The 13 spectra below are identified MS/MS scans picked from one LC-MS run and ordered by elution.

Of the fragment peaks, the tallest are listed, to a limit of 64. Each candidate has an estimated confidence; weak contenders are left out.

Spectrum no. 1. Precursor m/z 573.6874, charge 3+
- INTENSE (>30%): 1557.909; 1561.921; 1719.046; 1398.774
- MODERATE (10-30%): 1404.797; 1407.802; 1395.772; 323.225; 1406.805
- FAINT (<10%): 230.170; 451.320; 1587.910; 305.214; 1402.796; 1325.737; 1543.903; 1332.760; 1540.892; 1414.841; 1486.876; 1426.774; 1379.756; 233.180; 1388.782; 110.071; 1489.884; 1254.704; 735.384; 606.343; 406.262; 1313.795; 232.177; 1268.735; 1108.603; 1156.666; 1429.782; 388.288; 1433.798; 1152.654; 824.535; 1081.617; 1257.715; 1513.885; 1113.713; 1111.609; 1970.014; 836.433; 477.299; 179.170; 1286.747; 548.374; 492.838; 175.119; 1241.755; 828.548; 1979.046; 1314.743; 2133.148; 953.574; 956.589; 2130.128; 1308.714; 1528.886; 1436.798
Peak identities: 451.320: y1 +K[+304.2071]; 492.838: y3++ +TK[+304.2071]; 1113.713: y4 +E; 1313.795: y6 +AE; 406.262: b1 +[+304.2071]-T; 477.299: b2 +A; 606.343: b3 +E; 735.384: b4 +E; 836.433: b5 +T; 1268.735: b6 +K[+304.2071]; 1719.046: prec; 305.214: whole tag
Interpretation: [+304.2071]-TAEETK[+304.2071]K[+304.2071] - 90%
PTMs: a TMTpro tag on the N-terminus, a TMTpro tag on K6 and a TMTpro tag on K7; Precursor error: +0.5 ppm; Species: Rattus norvegicus; Residues whose order the peaks leave open: none

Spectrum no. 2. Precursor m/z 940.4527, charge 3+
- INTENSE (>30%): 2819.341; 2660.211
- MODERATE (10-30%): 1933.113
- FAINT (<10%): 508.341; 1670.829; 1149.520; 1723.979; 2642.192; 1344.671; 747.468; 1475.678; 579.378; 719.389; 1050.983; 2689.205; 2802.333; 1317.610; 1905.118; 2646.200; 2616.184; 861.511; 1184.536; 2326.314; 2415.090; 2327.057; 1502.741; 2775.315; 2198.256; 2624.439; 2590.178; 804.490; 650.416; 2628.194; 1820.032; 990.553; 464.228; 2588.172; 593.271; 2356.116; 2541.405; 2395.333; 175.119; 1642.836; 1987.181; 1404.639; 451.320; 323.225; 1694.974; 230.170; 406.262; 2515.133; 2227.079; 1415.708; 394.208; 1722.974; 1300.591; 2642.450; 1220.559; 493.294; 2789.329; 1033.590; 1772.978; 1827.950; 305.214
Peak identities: 175.119: y1 +R; 464.228: y4 +AMS; 593.271: y5 +E; 1149.520: y11; 1220.559: y12 +A; 1317.610: y13 +P; 1404.639: y14 +S; 1475.678: y15 +A; 1050.983: y20++; 2327.057: y22 +PE; 406.262: b1 +[+304.2071]-T; 493.294: b2 +S; 719.389: b4 +PE; 1344.671: b9; 1415.708: b10 +A; 1502.741: b11 +S; 1670.829: b13 +PA; 2227.079: b19; 2356.116: b20 +E; 1300.591: y13-NH3; 2628.194: b23-NH3; 1642.836: a13; 2819.341: prec; 305.214: whole tag
Interpretation: [+304.2071]-TSPEPQREDASPAPGTTAEEAMSR - 90%
PTMs: a TMTpro tag on the N-terminus; Precursor error: -0.0 ppm; Residues whose order the peaks leave open: P3-E4, P5-D9, P14-E19, A21-S23

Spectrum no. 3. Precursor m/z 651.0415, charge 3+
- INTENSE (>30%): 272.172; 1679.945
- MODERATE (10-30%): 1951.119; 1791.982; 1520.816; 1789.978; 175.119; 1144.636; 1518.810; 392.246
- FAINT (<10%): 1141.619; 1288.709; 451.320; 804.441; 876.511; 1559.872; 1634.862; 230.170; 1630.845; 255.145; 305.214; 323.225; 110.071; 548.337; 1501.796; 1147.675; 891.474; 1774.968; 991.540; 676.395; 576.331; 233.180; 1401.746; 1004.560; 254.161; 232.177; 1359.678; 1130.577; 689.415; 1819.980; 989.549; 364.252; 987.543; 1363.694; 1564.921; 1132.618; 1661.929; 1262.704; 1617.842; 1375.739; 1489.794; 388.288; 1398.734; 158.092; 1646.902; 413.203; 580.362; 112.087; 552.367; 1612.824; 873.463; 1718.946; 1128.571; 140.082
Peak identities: 175.119: y1 +R; 272.172: y2 +P; 1147.675: y7; 1262.704: y8 +D; 1559.872: y11 +PSI; 392.246: b1 +[+304.2071]-S; 576.331: b3 +PS; 689.415: b4 +I; 804.441: b5 +D; 891.474: b6 +S; 1004.560: b7 +I; 1132.618: b8 +Q; 1564.921: b9 +K[+304.2071]; 1679.945: b10 +D; 158.092: y1-NH3; 254.161: y2-H2O; 255.145: y2-NH3; 873.463: b6-H2O; 1661.929: b10-H2O; 364.252: a1; 548.337: a3; 1951.119: prec; 413.203: int(PSID); 676.395: int(QK[+304.2071]D); 112.087: imm. R-NH3; 305.214: whole tag
Interpretation: [+304.2071]-SPSIDSIQK[+304.2071]DPR - 99%
PTMs: a TMTpro tag on the N-terminus and a TMTpro tag on K9; Precursor error: -0.2 ppm; Residues whose order the peaks leave open: P2-S3

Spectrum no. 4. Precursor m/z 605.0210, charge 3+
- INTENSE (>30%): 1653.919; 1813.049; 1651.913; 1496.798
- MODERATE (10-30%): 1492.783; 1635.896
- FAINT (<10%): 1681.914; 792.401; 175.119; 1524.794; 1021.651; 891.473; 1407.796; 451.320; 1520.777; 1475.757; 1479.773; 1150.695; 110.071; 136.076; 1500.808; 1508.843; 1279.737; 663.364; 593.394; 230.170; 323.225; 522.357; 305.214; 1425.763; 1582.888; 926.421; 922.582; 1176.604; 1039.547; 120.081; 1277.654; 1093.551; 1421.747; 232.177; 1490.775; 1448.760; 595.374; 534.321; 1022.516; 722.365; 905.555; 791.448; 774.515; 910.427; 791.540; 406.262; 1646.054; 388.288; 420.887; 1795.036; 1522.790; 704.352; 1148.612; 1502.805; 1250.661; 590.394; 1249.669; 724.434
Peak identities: 175.119: y1 +R; 791.540: y4 +ALK[+304.2071]; 922.582: y5 +M; 1021.651: y6 +V; 1150.695: y7 +E; 1279.737: y8 +E; 1407.796: y9 +Q; 406.262: b1 +[+304.2071]-T; 534.321: b2 +Q; 663.364: b3 +E; 792.401: b4 +E; 891.473: b5 +V; 1022.516: b6 +M; 1093.551: b7 +A; 590.394: y2-NH3; 774.515: y4-NH3; 905.555: y5-NH3; 1813.049: prec; 305.214: whole tag
Interpretation: [+304.2071]-TQEEVMALK[+304.2071]R - 90%
PTMs: a TMTpro tag on the N-terminus and a TMTpro tag on K9; Precursor error: -0.7 ppm; Species: Rattus norvegicus; Residues whose order the peaks leave open: L8-K9

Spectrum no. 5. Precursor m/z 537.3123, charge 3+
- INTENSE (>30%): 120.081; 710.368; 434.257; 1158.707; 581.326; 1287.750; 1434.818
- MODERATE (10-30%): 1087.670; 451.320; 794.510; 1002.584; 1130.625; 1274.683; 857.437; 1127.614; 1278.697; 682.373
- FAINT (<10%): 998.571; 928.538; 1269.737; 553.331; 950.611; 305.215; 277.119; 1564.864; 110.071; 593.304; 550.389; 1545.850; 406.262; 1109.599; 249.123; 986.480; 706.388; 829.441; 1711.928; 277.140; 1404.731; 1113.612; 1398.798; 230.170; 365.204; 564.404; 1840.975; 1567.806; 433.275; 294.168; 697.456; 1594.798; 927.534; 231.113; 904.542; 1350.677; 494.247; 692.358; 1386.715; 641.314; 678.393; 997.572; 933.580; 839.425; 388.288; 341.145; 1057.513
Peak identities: 451.320: y1 +K[+304.2071]; 564.404: y2 +L; 904.542: y5 +PDQ; 433.275: b1 +[+304.2071]-Q; 593.304: b2 +C[+57.0215]; 706.388: b3 +L; 678.393: a3; 305.215: whole tag
Interpretation: [+304.2071]-QC[+57.0215]LPDQLK[+304.2071] - 90%
PTMs: a TMTpro tag on the N-terminus, carbamidomethylation on C2 and a TMTpro tag on K8; Precursor error: -0.2 ppm; Species: Rattus norvegicus; Residues whose order the peaks leave open: P4-Q6
Likely also present: [+304.2071]-EFEFEAHRPFVK[+304.2071] (4+, m/z 536.80): 550.389: y2; 581.326: b2; 697.456: y3; 710.368: b3; 794.510: y4; 857.437: b4; 950.611: y5; 986.480: b5; 1057.513: b6; 1087.670: y6; 1158.707: y7; 1287.750: y8; 1350.677: b8; 1434.818: y9; 1594.798: b10

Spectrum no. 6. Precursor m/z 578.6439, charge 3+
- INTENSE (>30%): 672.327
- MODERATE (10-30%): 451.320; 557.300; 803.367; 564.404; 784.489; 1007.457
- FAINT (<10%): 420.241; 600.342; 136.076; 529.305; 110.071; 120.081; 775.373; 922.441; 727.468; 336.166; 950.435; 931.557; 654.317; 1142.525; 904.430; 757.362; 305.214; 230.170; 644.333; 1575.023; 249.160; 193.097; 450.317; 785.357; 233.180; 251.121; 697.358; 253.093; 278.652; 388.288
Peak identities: 451.320: y1 +K[+304.2071]; 564.404: y2 +I; 727.468: y3 +Y; 784.489: y4 +G; 931.557: y5 +F; 420.241: b1 +[+304.2071]-D; 557.300: b2 +H; 672.327: b3 +D; 803.367: b4 +M; 950.435: b5 +F; 1007.457: b6 +G; 654.317: b3-H2O; 785.357: b4-H2O; 529.305: a2; 644.333: a3; 775.373: a4; 922.441: a5; 253.093: int(HD); 110.071: imm. H; 120.081: imm. F; 136.076: imm. Y; 305.214: whole tag
Interpretation: [+304.2071]-DHDMFGYIK[+304.2071] - 99%
PTMs: a TMTpro tag on the N-terminus and a TMTpro tag on K9; Precursor error: -0.3 ppm; Species: Rattus norvegicus; Residues whose order the peaks leave open: none

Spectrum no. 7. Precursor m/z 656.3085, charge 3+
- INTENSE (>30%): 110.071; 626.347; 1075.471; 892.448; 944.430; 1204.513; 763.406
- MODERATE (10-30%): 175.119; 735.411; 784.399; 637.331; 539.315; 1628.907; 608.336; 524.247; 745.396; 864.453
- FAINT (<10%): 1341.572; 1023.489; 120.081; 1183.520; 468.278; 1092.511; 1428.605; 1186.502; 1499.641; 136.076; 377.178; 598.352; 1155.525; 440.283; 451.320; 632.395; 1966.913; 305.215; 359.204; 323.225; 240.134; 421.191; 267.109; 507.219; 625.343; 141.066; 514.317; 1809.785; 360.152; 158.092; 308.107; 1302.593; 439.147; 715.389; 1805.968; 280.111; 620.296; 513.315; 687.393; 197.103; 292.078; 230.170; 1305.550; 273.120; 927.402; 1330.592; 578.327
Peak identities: 175.119: y1 +R; 377.178: y3 +SD; 524.247: y4 +F; 637.331: y5 +L; 784.399: y6 +F; 944.430: y7 +C[+57.0215]; 1075.471: y8 +M; 1204.513: y9 +E; 1341.572: y10 +H; 1428.605: y11 +S; 1499.641: y12 +A; 468.278: b1 +[+304.2071]-Y; 539.315: b2 +A; 626.347: b3 +S; 763.406: b4 +H; 892.448: b5 +E; 1023.489: b6 +M; 1183.520: b7 +C[+57.0215]; 1330.592: b8 +F; 158.092: y1-NH3; 273.120: y2-NH3; 360.152: y3-NH3; 507.219: y4-NH3; 927.402: y7-NH3; 1186.502: y9-H2O; 608.336: b3-H2O; 745.396: b4-H2O; 440.283: a1; 598.352: a3; 735.411: a4; 864.453: a5; 1155.525: a7; 1302.593: a8; 1966.913: prec; 267.109: int(HE); 280.111: int(C[+57.0215]F-CO); 292.078: int(MC[+57.0215]); 308.107: int(C[+57.0215]F); 421.191: int(C[+57.0215]FL); 439.147: int(MC[+57.0215]F); 110.071: imm. H; 120.081: imm. F; 136.076: imm. Y; 305.215: whole tag
Interpretation: [+304.2071]-YASHEMC[+57.0215]FLFSDR - 99%
PTMs: a TMTpro tag on the N-terminus and carbamidomethylation on C7; Precursor error: -0.1 ppm; Species: Rattus norvegicus; Residues whose order the peaks leave open: S11-D12

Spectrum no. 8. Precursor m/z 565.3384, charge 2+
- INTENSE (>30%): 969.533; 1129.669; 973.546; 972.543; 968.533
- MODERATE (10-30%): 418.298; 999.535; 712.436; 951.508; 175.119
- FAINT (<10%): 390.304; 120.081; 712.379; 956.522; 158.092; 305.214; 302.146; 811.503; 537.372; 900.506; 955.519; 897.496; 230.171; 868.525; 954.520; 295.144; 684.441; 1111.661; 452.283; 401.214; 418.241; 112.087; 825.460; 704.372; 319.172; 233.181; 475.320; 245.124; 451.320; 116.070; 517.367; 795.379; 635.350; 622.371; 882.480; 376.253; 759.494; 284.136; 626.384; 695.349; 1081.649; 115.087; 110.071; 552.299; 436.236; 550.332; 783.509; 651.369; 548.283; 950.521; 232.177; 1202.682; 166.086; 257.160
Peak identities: 175.119: y1 +R; 319.172: y3 +GS; 418.241: y4 +V; 712.379: y6 +FF; 418.298: b1 +[+304.2071]-L; 712.436: b3 +FF; 811.503: b4 +V; 868.525: b5 +G; 158.092: y1-NH3; 245.124: y2-NH3; 302.146: y3-NH3; 401.214: y4-NH3; 548.283: y5-NH3; 695.349: y6-NH3; 390.304: a1; 537.372: a2; 684.441: a3; 783.509: a4; 1129.669: prec; 112.087: imm. R-NH3; 120.081: imm. F; 305.214: whole tag
Interpretation: [+304.2071]-LFFVGSR - 99%
PTMs: a TMTpro tag on the N-terminus; Precursor error: +0.6 ppm; Residues whose order the peaks leave open: none

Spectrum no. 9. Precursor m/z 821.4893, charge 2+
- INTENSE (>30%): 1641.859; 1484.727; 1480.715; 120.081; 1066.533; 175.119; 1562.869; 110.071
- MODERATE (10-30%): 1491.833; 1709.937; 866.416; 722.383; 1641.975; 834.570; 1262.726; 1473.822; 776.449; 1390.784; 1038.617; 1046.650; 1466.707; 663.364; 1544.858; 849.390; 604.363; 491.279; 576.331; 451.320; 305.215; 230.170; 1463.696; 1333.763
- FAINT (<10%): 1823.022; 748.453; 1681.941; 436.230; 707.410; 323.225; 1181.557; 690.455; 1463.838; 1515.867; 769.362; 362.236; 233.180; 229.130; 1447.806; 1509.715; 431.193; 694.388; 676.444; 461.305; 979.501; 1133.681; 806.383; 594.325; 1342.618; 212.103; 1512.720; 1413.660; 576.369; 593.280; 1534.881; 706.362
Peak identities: 451.320: y1 +K[+304.2071]; 1038.617: y6; 362.236: b1 +[+304.2071]-G; 491.279: b2 +E; 604.363: b3 +I; 1133.681: y7-H2O; 1262.726: y8-H2O; 576.369: a3; 1641.975: prec; 120.081: imm. F; 305.215: whole tag
Interpretation: [+304.2071]-GEIPFETLK[+304.2071] - 90%
PTMs: a TMTpro tag on the N-terminus and a TMTpro tag on K9; Precursor error: +0.4 ppm; Species: Rattus norvegicus; Residues whose order the peaks leave open: P4-L8
Likely also present: [+304.2071]-GVDSIPGFEFNR (2+, m/z 821.43): 175.119: y1; 436.230: y3; 461.305: b2; 576.331: b3; 663.364: b4; 769.362: y6; 776.449: b5; 866.416: y7; 979.501: y8; 1066.533: y9; 1181.557: y10

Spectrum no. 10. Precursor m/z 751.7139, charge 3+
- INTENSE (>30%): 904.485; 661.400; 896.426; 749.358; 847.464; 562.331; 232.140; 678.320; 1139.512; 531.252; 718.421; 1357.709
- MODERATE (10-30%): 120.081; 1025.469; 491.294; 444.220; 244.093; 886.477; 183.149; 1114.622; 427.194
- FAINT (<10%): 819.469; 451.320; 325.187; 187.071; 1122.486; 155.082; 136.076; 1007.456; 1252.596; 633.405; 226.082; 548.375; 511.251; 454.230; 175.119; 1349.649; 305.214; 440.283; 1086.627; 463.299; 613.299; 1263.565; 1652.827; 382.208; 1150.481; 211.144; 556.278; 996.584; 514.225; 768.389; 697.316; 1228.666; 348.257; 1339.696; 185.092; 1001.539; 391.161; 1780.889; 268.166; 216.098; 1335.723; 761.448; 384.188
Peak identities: 175.119: y1 +R; 232.140: y2 +G; 444.220: y4 +PD; 531.252: y5 +S; 678.320: y6 +F; 749.358: y7 +A; 896.426: y8 +F; 1025.469: y9 +E; 1139.512: y10 +N; 1252.596: y11 +L; 1349.649: y12 +P; 491.294: b1 +[+304.2071]-W; 562.331: b2 +A; 661.400: b3 +V; 718.421: b4 +G; 847.464: b5 +E; 904.485: b6 +G; 1001.539: b7 +P; 1114.622: b8 +L; 1228.666: b9 +N; 1357.709: b10 +E; 427.194: y4-NH3; 514.225: y5-NH3; 1007.456: y9-H2O; 1122.486: y10-NH3; 886.477: b6-H2O; 1339.696: b10-H2O; 463.299: a1; 633.405: a3; 819.469: a5; 1086.627: a8; 155.082: int(GP); 183.149: int(PL-CO); 185.092: int(SP); 187.071: int(GE); 211.144: int(PL); 216.098: int(NE-CO); 226.082: int(NE-H2O); 244.093: int(NE); 268.166: int(GPL); 325.187: int(PLN); 382.208: int(GPLN); 391.161: int(NEF); 454.230: int(PLNE); 120.081: imm. F; 305.214: whole tag
Interpretation: [+304.2071]-WAVGEGPLNEFAFSPDGR - 99%
PTMs: a TMTpro tag on the N-terminus; Precursor error: +0.5 ppm; Species: Rattus norvegicus; Residues whose order the peaks leave open: P15-D16

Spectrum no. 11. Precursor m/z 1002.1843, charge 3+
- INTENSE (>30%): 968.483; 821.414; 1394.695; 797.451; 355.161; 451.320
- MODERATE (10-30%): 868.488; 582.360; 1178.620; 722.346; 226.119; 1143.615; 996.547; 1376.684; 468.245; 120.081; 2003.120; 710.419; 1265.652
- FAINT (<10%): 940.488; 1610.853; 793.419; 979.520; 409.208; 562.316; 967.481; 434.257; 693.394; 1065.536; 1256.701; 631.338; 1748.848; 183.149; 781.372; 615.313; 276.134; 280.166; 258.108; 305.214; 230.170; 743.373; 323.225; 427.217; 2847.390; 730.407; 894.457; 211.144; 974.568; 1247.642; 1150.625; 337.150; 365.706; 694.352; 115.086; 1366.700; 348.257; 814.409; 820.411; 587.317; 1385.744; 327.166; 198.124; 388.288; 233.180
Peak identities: 451.320: y1 +K[+304.2071]; 582.360: y2 +M; 710.419: y3 +Q; 797.451: y4 +S; 868.488: y5 +A; 996.547: y6 +Q; 1143.615: y7 +F; 1256.701: y8 +L; 1385.744: y9 +E; 1610.853: y11 +PQ; 434.257: b1 +[+304.2071]-E; 562.316: b2 +Q; 722.346: b3 +C[+57.0215]; 821.414: b4 +V; 968.483: b5 +F; 1065.536: b6 +P; 1178.620: b7 +L; 1265.652: b8 +S; 1394.695: b9 +E; 1748.848: b12 +PQE; 693.394: y3-NH3; 979.520: y6-NH3; 1247.642: b8-H2O; 1376.684: b9-H2O; 694.352: a3; 793.419: a4; 940.488: a5; 1150.625: a7; 1366.700: a9; 183.149: int(PL-CO); 198.124: int(PQ-CO); 211.144: int(PL); 226.119: int(PQ); 258.108: int(QE); 276.134: int(FQ); 337.150: int(EPQ-H2O); 355.161: int(EPQ); 427.217: int(PLSE); 468.245: int(PQEL); 615.313: int(PQELF); 743.373: int(PQELFQ); 120.081: imm. F; 305.214: whole tag
Interpretation: [+304.2071]-EQC[+57.0215]VFPLSEPQELFQASQMK[+304.2071] - 99%
PTMs: a TMTpro tag on the N-terminus, carbamidomethylation on C3 and a TMTpro tag on K20; Precursor error: -0.7 ppm; Species: Rattus norvegicus; Residues whose order the peaks leave open: P10-Q11

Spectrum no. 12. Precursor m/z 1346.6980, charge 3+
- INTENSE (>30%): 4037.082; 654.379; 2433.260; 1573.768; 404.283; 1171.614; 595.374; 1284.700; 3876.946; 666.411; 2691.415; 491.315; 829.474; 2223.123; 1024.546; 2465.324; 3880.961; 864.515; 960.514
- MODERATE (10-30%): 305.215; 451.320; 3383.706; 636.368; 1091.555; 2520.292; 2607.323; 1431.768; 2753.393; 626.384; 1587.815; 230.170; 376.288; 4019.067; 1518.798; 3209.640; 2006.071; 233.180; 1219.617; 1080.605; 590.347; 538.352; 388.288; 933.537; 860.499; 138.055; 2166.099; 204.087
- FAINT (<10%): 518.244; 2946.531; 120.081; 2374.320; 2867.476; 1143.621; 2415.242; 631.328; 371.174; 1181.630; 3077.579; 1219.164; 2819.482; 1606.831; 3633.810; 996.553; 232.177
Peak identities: 451.320: y1 +K[+304.2071]; 538.352: y2 +S; 595.374: y3 +G; 666.411: y4 +A; 829.474: y5 +Y; 960.514: y6 +M; 1091.555: y7 +M; 1219.617: y8 +Q; 1573.768: y11 +PEQ; 2006.071: y12 +K[+304.2071]; 2166.099: y13 +C[+57.0215]; 2223.123: y14 +G; 2433.260: y16 +PL; 2520.292: y17 +S; 2607.323: y18 +S; 2867.476: y20 +IF; 404.283: b1 +[+304.2071]-V; 491.315: b2 +S; 654.379: b3 +Y; 864.515: b5 +PL; 1024.546: b6 +C[+57.0215]; 1171.614: b7 +F; 1284.700: b8 +I; 1431.768: b9 +F; 1518.798: b10 +S; 2465.324: b16; 2691.415: b18 +PE; 2819.482: b19 +Q; 3209.640: b22 +QMM; 2415.242: y16-H2O; 636.368: b3-H2O; 376.288: a1; 626.384: a3; 996.553: a6; 1143.621: a7; 371.174: int(PLC[+57.0215]); 518.244: int(PLC[+57.0215]F); 631.328: int(PLC[+57.0215]FI); 860.499: int(PLGC[+57.0215]K[+304.2071]); 120.081: imm. F; 305.215: whole tag
Interpretation: [+304.2071]-VSYPLC[+57.0215]FIFSSPLGC[+57.0215]K[+304.2071]PEQQMMYAGSK[+304.2071] - 99%
PTMs: a TMTpro tag on the N-terminus, carbamidomethylation on C6, carbamidomethylation on C15, a TMTpro tag on K16 and a TMTpro tag on K27; Precursor error: -0.6 ppm; Species: Rattus norvegicus; Residues whose order the peaks leave open: P4-L5, P12-L13, P17-E18

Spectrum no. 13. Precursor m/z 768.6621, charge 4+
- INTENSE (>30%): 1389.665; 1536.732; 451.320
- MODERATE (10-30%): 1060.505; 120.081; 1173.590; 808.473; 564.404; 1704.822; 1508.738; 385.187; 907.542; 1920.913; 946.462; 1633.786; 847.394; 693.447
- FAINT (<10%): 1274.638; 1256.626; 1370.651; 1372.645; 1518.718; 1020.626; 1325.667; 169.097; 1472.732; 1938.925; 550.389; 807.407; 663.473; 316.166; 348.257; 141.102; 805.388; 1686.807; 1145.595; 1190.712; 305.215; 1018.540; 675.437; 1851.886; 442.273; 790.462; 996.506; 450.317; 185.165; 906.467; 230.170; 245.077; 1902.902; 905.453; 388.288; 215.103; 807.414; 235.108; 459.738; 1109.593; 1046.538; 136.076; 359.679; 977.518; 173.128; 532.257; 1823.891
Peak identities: 451.320: y1 +K[+304.2071]; 564.404: y2 +L; 693.447: y3 +E; 808.473: y4 +D; 907.542: y5 +V; 1020.626: y6 +I; 442.273: b1 +[+304.2071]-H; 359.679: b3++ +M[+15.9949]E; 847.394: b4 +E; 946.462: b5 +V; 1060.505: b6 +N; 1173.590: b7 +L; 1274.638: b8 +T; 1389.665: b9 +D; 1536.732: b10 +F; 1633.786: b11 +P; 1704.822: b12 +A; 1851.886: b13 +F; 1938.925: b14 +S; 675.437: y3-H2O; 790.462: y4-H2O; 996.506: b6-CH4SO; 1109.593: b7-CH4SO; 1256.626: b8-H2O; 1325.667: b9-CH4SO; 1372.645: b9-NH3; 1472.732: b10-CH4SO; 1518.718: b10-H2O; 1686.807: b12-H2O; 1920.913: b14-H2O; 1145.595: a7; 1508.738: a10; 1823.891: a13; 141.102: int(PA-CO); 169.097: int(PA); 215.103: int(VD); 235.108: int(FS); 245.077: int(DE); 316.166: int(FPA); 120.081: imm. F; 305.215: whole tag
Interpretation: [+304.2071]-HM[+15.9949]EEVNLTDFPAFSIIVDELK[+304.2071] - 99%
PTMs: a TMTpro tag on the N-terminus, oxidation on M2 and a TMTpro tag on K21; Precursor error: +0.3 ppm; Species: Rattus norvegicus; Residues whose order the peaks leave open: M2-E3

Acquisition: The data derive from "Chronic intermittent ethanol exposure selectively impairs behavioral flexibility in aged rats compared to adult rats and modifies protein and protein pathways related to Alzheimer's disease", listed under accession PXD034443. The sample under study is from Rattus norvegicus. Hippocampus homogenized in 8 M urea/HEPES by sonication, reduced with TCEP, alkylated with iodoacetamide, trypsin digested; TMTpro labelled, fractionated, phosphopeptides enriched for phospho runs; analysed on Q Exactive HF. The sample: material: hippocampus; time: aged (70 weeks old at start); tmt mix: ethanol gavage and water gavage rats; fraction: 3. Digestion: trypsin. MS/MS acquired on Q Exactive HF.